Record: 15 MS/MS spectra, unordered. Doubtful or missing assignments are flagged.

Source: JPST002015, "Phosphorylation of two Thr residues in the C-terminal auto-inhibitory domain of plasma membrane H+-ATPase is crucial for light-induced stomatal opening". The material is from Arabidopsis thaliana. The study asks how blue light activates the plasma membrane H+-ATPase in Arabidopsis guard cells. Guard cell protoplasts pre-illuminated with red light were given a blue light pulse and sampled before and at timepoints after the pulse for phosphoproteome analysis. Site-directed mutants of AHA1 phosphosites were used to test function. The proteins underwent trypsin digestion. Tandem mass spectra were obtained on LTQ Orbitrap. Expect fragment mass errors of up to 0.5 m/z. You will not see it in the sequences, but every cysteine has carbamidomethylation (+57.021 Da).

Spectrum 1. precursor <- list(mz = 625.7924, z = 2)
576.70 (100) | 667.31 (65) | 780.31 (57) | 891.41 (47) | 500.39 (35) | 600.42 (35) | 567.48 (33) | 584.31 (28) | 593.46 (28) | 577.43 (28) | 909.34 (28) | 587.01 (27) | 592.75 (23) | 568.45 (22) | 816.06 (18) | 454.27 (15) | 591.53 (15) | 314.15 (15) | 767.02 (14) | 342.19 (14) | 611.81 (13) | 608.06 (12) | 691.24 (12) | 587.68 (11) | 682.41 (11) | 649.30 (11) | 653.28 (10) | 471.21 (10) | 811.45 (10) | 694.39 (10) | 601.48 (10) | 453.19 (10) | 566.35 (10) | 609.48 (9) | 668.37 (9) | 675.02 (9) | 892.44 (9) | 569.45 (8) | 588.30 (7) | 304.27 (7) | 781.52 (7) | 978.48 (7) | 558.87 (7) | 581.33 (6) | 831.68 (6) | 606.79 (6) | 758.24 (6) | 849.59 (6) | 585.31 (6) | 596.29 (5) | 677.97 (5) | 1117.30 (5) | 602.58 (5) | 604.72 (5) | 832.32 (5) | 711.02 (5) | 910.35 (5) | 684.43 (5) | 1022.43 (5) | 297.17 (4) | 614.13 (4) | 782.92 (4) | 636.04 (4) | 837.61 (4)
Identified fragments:
304.27 y2
500.39 y4
667.31 y5
780.31 y6
909.34 y7
1022.43 y8
342.19 b4
471.21 b5
584.31 b6
649.30 y5-H2O
682.41 y6-H3PO4
811.45 y7-H3PO4
588.30 y10-H2O²⁺
453.19 b5-H2O
454.27 b5-NH3
566.35 b6-H2O
653.28 b7-H3PO4
849.59 b9-H3PO4
978.48 b10-H3PO4
314.15 a4
576.70 p-H3PO4²⁺
585.31 b6 isotope
668.37 y5 isotope
910.35 y7 isotope
Candidate: GGNIELS(ph)PVER (confident)

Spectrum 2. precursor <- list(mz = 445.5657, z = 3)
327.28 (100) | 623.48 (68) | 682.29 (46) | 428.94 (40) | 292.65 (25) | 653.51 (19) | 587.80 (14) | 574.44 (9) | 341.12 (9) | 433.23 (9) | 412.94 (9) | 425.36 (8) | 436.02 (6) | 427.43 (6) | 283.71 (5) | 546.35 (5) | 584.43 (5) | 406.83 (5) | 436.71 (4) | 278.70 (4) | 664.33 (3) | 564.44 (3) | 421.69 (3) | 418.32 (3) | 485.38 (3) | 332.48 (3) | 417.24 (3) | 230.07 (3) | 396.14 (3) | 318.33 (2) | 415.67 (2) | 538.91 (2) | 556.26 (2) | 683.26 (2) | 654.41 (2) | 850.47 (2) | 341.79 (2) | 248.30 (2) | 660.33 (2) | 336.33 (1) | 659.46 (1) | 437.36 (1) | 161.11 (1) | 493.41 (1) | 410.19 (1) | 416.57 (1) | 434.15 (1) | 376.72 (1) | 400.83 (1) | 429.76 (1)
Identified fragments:
485.38 y5
556.26 y6
278.70 y6²⁺
653.51 y7
327.28 y7²⁺
546.35 y11²⁺
682.29 b6
850.47 b8
587.80 b11²⁺
623.48 b12²⁺
584.43 b6-H3PO4
664.33 b6-H2O
292.65 b6-H3PO4²⁺
341.12 b7-H3PO4²⁺
538.91 b11-H3PO4²⁺
574.44 b12-H3PO4²⁺
412.94 p-H3PO4³⁺
654.41 y7 isotope
683.26 b6 isotope
Candidate: SRLS(ph)SAPAKPVAA (likely) or SRLSS(ph)APAKPVAA (unlikely) or S(ph)RLSSAPAKPVAA (unlikely)

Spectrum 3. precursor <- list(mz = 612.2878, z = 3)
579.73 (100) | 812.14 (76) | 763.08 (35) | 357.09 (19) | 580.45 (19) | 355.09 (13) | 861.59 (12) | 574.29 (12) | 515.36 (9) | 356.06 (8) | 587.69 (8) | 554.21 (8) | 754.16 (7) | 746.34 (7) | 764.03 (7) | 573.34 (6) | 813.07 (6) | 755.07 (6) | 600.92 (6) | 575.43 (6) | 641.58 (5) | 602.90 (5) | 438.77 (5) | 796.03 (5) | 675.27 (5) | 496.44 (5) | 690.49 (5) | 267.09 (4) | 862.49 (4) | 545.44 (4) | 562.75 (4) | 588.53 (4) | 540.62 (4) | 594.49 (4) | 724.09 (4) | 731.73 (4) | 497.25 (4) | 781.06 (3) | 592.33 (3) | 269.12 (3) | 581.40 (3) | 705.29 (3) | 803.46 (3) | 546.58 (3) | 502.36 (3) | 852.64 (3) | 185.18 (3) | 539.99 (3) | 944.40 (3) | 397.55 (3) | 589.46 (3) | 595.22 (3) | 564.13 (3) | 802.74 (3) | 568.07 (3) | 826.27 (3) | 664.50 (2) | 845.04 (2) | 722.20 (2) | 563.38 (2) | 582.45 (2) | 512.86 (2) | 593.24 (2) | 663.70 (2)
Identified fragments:
502.36 y4
746.34 y6
812.14 y13²⁺
664.50 b6
763.08 y13-H3PO4²⁺
438.77 b8-H3PO4²⁺
496.44 b9-H3PO4²⁺
554.21 b10-H3PO4²⁺
796.03 b14-H3PO4²⁺
185.18 a2
861.59 y14²⁺ or y7
579.73 p-H3PO4³⁺
Candidate: LVDKHAET(ph)DDELLEK (confident)

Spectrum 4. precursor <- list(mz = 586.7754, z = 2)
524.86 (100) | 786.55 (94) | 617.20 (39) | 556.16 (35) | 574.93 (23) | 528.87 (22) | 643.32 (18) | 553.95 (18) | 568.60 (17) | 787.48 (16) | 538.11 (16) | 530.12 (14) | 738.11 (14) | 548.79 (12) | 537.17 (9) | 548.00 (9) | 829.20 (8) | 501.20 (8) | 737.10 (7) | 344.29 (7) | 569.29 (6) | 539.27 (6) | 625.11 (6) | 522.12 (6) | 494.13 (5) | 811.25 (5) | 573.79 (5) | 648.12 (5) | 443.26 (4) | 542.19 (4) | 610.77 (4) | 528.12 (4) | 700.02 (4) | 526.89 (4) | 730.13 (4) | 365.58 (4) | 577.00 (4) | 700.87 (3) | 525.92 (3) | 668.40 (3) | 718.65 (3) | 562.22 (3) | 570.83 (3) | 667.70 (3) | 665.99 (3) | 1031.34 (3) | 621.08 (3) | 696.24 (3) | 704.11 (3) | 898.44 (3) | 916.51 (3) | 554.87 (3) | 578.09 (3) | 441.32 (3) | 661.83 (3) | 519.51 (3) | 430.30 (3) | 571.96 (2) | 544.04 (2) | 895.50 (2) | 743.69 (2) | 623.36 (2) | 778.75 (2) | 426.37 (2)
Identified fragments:
530.12 y5
617.20 y6
556.16 b5
643.32 b6
829.20 b8
916.51 b9
898.44 b9-H2O
Candidate: VTELLSSVSS(ph)A (likely) or VTELLSSVS(ph)SA (unlikely)

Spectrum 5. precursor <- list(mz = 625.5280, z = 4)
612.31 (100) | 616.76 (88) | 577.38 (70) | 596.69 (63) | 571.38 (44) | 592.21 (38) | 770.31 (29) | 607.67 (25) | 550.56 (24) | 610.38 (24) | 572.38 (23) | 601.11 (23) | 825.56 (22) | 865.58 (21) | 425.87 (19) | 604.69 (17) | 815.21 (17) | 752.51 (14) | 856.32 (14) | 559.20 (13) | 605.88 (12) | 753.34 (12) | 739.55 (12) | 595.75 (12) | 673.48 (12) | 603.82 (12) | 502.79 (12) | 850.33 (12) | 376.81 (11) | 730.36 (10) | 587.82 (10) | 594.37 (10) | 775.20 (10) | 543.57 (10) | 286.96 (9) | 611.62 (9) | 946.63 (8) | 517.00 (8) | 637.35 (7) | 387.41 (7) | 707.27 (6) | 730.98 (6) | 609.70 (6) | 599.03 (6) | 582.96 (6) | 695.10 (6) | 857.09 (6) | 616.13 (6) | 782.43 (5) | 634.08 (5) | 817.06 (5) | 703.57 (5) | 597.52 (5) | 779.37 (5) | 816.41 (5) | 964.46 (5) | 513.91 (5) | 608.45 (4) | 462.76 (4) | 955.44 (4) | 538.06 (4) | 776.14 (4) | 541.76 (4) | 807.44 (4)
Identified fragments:
286.96 y6²⁺
673.48 y7
594.37 y13²⁺
387.41 b6²⁺
779.37 b14²⁺
865.58 b16²⁺
559.20 b10-H3PO4²⁺
695.10 b13-H3PO4²⁺
730.36 b14-H3PO4²⁺
577.38 b16³⁺ or b17-H3PO4³⁺
770.31 y8 or b14-H2O²⁺
815.21 b15²⁺ or y18-H3PO4²⁺
601.11 p-H3PO4⁴⁺
Candidate: HSHHHHS(ph)SSTPSSAATPTPTAGAR (unlikely) or HSHHHHSS(ph)STPSSAATPTPTAGAR (unlikely) or HSHHHHSSST(ph)PSSAATPTPTAGAR (unlikely) or HSHHHHSSS(ph)TPSSAATPTPTAGAR (unlikely)

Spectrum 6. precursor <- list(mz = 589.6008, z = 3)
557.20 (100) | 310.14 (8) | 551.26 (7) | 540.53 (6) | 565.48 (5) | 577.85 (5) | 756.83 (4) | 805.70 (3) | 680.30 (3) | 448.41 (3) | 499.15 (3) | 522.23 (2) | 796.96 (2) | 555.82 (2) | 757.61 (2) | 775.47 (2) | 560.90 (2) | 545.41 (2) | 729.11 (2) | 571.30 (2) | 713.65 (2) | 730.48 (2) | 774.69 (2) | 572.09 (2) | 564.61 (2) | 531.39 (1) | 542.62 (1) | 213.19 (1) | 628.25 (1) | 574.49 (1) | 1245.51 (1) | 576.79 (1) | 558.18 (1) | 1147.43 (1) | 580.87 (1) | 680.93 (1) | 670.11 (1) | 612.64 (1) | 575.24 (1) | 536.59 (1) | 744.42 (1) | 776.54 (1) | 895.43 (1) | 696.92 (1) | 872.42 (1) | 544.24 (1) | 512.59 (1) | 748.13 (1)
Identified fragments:
310.14 y2
522.23 y4
448.41 y7²⁺
555.82 y9²⁺
796.96 y13²⁺
560.90 y14³⁺
499.15 y13-H3PO4³⁺
680.30 b13-H3PO4²⁺
557.20 p-H3PO4³⁺
Candidate: SSS(ph)SDLSKPYIPDYK (possible) or S(ph)SSSDLSKPYIPDYK (unlikely) or SS(ph)SSDLSKPYIPDYK (unlikely) or SSSS(ph)DLSKPYIPDYK (unlikely)

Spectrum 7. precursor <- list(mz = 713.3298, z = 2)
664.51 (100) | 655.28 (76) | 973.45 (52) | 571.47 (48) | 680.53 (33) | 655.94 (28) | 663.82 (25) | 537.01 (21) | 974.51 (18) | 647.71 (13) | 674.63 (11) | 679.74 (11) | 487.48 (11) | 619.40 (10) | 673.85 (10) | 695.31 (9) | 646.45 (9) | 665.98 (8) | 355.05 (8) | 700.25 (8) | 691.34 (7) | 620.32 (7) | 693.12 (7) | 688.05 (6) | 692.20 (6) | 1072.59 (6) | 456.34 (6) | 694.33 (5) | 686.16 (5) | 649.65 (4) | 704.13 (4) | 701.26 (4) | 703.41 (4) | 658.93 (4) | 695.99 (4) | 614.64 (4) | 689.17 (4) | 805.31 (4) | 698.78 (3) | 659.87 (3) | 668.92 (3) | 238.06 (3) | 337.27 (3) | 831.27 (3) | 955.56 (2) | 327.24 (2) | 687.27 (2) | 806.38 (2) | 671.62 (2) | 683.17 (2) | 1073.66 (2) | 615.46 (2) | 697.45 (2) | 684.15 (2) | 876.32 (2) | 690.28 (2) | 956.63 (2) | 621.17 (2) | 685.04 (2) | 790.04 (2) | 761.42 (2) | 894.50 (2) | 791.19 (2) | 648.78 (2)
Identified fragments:
456.34 y4
619.40 y5
805.31 y7
876.32 y8
973.45 y9
487.48 y9²⁺
1072.59 y10
537.01 y10²⁺
663.82 y12²⁺
700.25 y6-H2O
955.56 y9-H2O
571.47 y11-H3PO4²⁺
355.05 b4-H3PO4
664.51 p-H3PO4²⁺
806.38 y7 isotope
956.63 y9-H2O isotope
974.51 y9 isotope
1073.66 y10 isotope
Candidate: VSS(ph)VPASVYGHSR (probable)

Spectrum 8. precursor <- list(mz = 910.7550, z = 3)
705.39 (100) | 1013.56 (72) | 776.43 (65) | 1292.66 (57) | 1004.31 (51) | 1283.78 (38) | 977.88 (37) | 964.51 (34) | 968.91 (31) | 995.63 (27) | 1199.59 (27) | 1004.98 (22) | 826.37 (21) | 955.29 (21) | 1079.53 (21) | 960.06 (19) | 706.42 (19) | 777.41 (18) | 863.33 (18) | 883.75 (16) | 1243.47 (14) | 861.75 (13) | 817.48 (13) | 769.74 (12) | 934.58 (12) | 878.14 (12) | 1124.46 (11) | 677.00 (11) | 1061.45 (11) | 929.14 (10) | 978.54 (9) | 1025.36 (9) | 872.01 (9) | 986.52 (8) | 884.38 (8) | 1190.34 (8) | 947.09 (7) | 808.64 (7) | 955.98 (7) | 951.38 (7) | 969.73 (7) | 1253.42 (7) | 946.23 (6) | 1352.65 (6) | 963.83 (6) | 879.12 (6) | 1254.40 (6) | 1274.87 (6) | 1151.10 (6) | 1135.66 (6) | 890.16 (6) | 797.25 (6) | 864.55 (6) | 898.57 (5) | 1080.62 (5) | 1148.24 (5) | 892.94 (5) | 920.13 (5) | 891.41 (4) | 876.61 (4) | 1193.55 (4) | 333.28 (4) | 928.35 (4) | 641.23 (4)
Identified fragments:
333.28 y3
705.39 y6
776.43 y7
863.33 y8
964.51 y9
1079.53 y10
1025.36 b9
1124.46 b10
1253.42 b11
1352.65 b12
677.00 b12²⁺
769.74 b14²⁺
826.37 b15²⁺
883.75 b16²⁺
934.58 b17²⁺
977.88 b18²⁺
1013.56 b19²⁺
1135.66 b21²⁺
1199.59 b22²⁺
1292.66 b24²⁺
797.25 b7-H2O
817.48 b15-H2O²⁺
929.14 b18-H3PO4²⁺
968.91 b18-H2O²⁺
1283.78 b24-H2O²⁺
1243.47 b23²⁺ or b24-H3PO4²⁺
878.14 p-H3PO4³⁺
706.42 y6 isotope
1080.62 y10 isotope
1254.40 b11 isotope
Candidate: RDSSDSS(ph)PIVEVGEIDTSAPFQSVK (possible) or RDS(ph)SDSSPIVEVGEIDTSAPFQSVK (unlikely) or RDSS(ph)DSSPIVEVGEIDTSAPFQSVK (unlikely) or RDSSDS(ph)SPIVEVGEIDTSAPFQSVK (unlikely)

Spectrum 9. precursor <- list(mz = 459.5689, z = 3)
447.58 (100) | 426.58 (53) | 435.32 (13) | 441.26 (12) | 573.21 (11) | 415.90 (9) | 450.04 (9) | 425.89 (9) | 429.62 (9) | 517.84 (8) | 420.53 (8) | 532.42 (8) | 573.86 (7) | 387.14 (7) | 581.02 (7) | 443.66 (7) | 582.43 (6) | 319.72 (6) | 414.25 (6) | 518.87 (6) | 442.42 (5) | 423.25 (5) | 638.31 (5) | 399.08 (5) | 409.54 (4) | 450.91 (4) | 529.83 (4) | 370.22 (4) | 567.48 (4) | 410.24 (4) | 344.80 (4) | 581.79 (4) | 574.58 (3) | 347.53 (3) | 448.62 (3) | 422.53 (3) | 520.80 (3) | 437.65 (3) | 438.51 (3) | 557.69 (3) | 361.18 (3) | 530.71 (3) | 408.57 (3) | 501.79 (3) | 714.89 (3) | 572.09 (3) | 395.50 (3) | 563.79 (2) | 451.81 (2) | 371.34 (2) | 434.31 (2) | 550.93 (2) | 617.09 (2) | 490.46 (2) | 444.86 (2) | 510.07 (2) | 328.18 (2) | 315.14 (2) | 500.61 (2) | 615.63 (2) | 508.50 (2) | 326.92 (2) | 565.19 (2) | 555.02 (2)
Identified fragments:
638.31 y6
426.58 p-H3PO4³⁺
Candidate: RNSIST(ph)PSLPPK (possible) or RNSIS(ph)TPSLPPK (unlikely)

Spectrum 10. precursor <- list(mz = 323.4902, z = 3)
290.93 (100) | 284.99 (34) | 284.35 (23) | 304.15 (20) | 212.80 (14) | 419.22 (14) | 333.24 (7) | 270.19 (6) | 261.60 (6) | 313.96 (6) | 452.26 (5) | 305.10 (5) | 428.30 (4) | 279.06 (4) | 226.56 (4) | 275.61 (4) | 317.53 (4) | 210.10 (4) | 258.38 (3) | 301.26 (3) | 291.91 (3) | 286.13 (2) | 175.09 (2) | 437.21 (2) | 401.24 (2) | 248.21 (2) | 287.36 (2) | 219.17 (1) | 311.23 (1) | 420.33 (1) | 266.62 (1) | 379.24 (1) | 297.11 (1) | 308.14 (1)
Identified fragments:
175.09 y1
304.15 y2
419.22 y3
428.30 y6²⁺
270.19 b2
437.21 b3
275.61 b4²⁺
333.24 b5²⁺
301.26 y5-H3PO4²⁺
452.26 b4-H3PO4
226.56 b4-H3PO4²⁺
284.35 b5-H3PO4²⁺
290.93 p-H3PO4³⁺
420.33 y3 isotope
Candidate: LRS(ph)LDER (confident)

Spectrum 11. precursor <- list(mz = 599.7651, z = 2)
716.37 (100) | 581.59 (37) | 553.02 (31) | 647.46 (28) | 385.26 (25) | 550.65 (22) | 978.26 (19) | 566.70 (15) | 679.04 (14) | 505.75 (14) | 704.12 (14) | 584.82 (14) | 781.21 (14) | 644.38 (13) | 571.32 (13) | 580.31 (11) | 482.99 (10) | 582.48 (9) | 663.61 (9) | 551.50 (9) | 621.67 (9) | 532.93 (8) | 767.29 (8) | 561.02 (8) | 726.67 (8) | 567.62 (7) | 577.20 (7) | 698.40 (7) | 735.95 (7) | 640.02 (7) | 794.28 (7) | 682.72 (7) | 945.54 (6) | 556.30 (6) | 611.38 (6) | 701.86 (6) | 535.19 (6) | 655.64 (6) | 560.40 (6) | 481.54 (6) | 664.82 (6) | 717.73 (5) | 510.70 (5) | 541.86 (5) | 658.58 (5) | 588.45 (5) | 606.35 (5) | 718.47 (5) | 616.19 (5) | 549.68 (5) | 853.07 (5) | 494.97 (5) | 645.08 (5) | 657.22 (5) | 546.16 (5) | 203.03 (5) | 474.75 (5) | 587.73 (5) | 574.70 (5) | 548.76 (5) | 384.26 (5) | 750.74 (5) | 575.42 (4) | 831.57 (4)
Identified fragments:
716.37 y7
482.99 b4
580.31 b5
679.04 b6
794.28 b7
978.26 b9
767.29 b8-H3PO4
550.65 p-H3PO4²⁺
Candidate: TTS(ph)LPVDAIDS (likely) or TT(ph)SLPVDAIDS (unlikely) or T(ph)TSLPVDAIDS (unlikely)

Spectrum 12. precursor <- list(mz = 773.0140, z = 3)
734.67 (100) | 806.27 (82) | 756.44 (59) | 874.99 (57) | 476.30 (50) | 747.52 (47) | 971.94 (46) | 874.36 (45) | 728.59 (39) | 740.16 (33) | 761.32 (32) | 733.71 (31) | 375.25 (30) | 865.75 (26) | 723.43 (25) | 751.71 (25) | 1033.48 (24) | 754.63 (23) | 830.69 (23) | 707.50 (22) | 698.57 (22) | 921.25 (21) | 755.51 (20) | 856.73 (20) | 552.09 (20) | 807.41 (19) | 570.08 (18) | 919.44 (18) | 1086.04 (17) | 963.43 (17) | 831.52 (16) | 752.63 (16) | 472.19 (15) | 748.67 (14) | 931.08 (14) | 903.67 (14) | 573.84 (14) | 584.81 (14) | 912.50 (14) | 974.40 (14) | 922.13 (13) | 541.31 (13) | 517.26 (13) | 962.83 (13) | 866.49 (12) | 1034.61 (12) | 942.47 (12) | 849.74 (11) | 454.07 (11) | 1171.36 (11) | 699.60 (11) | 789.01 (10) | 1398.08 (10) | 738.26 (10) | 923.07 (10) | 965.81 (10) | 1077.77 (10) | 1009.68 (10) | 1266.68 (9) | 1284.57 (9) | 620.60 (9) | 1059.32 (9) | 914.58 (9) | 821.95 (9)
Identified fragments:
375.25 y3
476.30 y4
806.27 y7
919.44 y8
1033.48 y9
517.26 y9²⁺
573.84 y10²⁺
874.36 y16²⁺
931.08 y17²⁺
974.40 y18²⁺
570.08 b5
1171.36 b11
1284.57 b12
756.44 b14²⁺
971.94 b18²⁺
1086.04 b20²⁺
472.19 b5-H3PO4
552.09 b5-H2O
707.50 b14-H3PO4²⁺
747.52 b14-H2O²⁺
912.50 b17-H2O²⁺ or b9-NH3
740.16 p-H3PO4³⁺
807.41 y7 isotope
1034.61 y9 isotope
Candidate: SS(ph)DSLSGTNELLNINSETPMK (likely) or S(ph)SDSLSGTNELLNINSETPMK (unlikely) or SSDS(ph)LSGTNELLNINSETPMK (unlikely)

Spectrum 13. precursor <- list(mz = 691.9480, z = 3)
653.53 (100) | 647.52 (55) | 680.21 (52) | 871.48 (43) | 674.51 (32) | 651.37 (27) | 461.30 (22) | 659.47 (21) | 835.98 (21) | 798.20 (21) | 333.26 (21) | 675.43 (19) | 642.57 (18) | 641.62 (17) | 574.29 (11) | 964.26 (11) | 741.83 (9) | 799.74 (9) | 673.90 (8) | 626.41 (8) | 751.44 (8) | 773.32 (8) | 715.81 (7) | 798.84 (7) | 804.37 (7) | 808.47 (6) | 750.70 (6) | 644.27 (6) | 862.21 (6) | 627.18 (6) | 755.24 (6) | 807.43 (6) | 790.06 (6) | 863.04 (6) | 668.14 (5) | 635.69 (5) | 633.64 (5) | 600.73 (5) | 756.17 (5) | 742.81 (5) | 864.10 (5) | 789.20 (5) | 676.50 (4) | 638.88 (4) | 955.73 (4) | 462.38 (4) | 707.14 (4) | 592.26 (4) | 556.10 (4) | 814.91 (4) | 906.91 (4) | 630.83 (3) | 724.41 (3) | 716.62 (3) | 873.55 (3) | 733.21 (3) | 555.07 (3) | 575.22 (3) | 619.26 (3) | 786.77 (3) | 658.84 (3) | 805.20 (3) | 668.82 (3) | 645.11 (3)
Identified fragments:
333.26 y2
461.30 y4
574.29 y5
675.43 y6
804.37 y7
715.81 y12²⁺
808.47 y14²⁺
644.27 b6
773.32 b7
835.98 b15²⁺
871.48 b16²⁺
741.83 b13-H2O²⁺
651.37 y11²⁺ or b12-H3PO4²⁺
964.26 b17²⁺ or y17-H2O²⁺
659.47 p-H3PO4³⁺
462.38 y4 isotope
575.22 y5 isotope
645.11 b6 isotope
676.50 y6 isotope
805.20 y7 isotope
Candidate: EAEENAETS(ph)DNETLGAWK (likely) or EAEENAET(ph)SDNETLGAWK (unlikely)

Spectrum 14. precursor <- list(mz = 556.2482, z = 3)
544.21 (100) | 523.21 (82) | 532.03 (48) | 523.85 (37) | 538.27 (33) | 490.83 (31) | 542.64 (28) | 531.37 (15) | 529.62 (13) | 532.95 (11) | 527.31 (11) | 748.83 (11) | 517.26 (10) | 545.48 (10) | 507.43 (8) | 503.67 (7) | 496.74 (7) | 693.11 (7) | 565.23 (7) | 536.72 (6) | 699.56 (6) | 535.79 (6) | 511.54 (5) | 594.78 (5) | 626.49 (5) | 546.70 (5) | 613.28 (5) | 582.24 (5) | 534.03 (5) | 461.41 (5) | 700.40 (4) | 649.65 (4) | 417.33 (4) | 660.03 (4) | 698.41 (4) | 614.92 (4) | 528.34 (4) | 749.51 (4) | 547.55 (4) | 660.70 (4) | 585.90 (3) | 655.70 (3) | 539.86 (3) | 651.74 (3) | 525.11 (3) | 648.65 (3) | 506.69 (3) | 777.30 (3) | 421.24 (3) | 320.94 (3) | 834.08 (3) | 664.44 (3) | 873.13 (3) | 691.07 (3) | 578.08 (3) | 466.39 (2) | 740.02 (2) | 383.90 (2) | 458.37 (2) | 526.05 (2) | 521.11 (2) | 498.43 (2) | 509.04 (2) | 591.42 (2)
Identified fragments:
565.23 b5
777.30 b7
544.21 b11-H2O²⁺ or y6-H2O
523.21 p-H3PO4³⁺
Candidate: ATS(ph)PQPDGPSSTGGSLK (probable) or AT(ph)SPQPDGPSSTGGSLK (unlikely)

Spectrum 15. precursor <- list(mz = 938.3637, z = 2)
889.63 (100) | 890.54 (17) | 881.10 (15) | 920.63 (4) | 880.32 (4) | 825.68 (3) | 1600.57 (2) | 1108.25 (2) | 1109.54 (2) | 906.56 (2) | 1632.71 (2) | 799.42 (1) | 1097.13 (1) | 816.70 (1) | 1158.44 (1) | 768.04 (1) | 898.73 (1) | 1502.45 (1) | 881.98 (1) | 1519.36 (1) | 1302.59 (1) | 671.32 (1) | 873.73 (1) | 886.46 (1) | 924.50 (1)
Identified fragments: none made
Candidate: no confident match